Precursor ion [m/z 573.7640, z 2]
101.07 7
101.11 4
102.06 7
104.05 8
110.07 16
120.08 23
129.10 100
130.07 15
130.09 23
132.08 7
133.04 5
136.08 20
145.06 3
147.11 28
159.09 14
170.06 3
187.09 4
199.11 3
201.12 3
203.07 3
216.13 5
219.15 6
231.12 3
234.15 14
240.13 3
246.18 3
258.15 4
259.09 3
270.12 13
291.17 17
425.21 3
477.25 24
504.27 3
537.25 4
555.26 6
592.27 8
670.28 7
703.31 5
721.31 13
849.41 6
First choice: (pyro)-QWKEDWGSK
Assignment confidence: near certain, 99%
Mods: cyclisation to pyroglutamate on the N-terminus | Monoisotopic mass: 1145.5142 Da | Matched intensity: 71% | Neutral mass: 1145.513 Da
Peak assignments: 147.11 y1 | 234.15 y2 | 291.17 y3 | 477.25 y4 | 592.27 y5 | 721.31 y6 | 849.41 y7 | 425.21 y7++ | 555.26 b4 | 670.28 b5 | 129.10 y1-H2O | 130.09 y1-NH3 | 216.13 y2-H2O | 703.31 y6-H2O | 537.25 b4-H2O | 270.12 a2 | 145.06 internal GS | 240.13 internal KE-H2O | 258.15 internal KE | 101.07 immonium Q | 101.11 immonium K | 102.06 immonium E | 159.09 immonium W

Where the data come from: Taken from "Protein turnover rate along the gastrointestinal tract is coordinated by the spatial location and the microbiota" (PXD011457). The sample material stems from Mus musculus. Experimental condition: fraction: SAX fraction pH 3. The peptides come from proteins digested with trypsin. Dissociation method: HCD.